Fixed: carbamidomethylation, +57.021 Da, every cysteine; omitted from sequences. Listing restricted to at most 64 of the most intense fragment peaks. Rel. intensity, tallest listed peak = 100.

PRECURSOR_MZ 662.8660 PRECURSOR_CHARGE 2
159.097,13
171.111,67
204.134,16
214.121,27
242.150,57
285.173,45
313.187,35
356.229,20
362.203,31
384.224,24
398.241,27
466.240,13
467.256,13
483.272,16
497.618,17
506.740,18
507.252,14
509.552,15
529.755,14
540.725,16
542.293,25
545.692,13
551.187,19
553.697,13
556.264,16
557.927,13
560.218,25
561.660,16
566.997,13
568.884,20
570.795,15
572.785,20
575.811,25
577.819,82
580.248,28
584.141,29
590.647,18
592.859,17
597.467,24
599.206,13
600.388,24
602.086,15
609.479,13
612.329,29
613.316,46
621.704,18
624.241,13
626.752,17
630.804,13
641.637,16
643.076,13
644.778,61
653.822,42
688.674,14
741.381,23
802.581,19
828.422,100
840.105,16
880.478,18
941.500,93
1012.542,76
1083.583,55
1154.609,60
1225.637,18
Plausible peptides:
* VAAAALSEHLSAGK: 99%
Modifications: none; Elemental formula: C57H97N17O19; Explained intensity: 44%; Bonds covered: 8 of 13; Protein's organism: Toxoplasma gondii; Precursor neutral mass: 1323.717 Da
Assignments: 171.11 b2; 204.13 y2; 242.15 b3; 313.19 b4; 356.23 a5; 362.20 y4; 384.22 b5; 542.29 y11^2; 577.82 y12^2; 741.38 y7; 828.42 y8; 941.50 y9; 1012.54 y10; 1083.58 y11; 1154.61 y12

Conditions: This one is from Toxoplasma gondii ME49. Sample conditions: extract: streptavidin enrichment of biotinylated proteins, in-gel tryptic digest. Digestion: trypsin.